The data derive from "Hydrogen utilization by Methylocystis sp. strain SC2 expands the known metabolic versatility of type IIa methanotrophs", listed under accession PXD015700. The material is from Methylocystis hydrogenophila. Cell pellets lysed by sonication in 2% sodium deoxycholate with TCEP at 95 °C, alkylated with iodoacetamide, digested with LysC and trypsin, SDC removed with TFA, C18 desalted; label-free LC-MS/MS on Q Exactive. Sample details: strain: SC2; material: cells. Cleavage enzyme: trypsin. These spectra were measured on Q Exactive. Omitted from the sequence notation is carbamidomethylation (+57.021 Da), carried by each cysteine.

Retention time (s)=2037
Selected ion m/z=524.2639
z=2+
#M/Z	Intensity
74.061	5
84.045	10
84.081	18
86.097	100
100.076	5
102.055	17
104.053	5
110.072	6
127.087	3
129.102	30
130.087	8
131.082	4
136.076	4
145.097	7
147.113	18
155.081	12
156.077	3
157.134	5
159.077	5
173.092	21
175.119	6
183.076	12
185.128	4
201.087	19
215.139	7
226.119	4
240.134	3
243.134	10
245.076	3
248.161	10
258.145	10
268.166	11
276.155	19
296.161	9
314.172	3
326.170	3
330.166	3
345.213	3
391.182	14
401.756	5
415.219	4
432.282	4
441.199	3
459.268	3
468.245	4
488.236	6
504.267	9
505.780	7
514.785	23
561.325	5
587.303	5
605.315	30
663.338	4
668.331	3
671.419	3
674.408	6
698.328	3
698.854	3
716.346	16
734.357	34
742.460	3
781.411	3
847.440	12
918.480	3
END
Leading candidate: EAIETLDEK, probability 99%
Chemical formula: C44H74N10O19
Monoisotopic mass: 1046.5132 Da
Mass error: +0.1 ppm
Matched intensity: 72%
Cleavages seen: 8 of 8
Protein match: NADPH-dependent oxidoreductase (EHO51_12155, A0A3G8M8L8)
Precursor neutral mass: 1046.513 Da
Order not fixed by the main ion series: none
Fragment matches:
74.061  imm. T
84.045  imm. E-H2O
84.081  imm. K-NH3
86.097  imm. L/I
102.055  a1
129.102  y1-H2O
130.087  y1-NH3
147.113  y1
157.134  int(AI-CO)
173.092  a2
183.076  b2-H2O
185.128  int(AI)
201.087  b2
215.139  int(TL)
243.134  int(IE)
245.076  int(DE)
258.145  y2-H2O
276.155  y2
296.161  b3-H2O
314.172  b3
330.166  int(TLD)
391.182  y3
415.219  y7-H2O²⁺
504.267  y4
587.303  y5-H2O
605.315  y5
716.346  y6-H2O
734.357  y6
847.440  y7
918.480  y8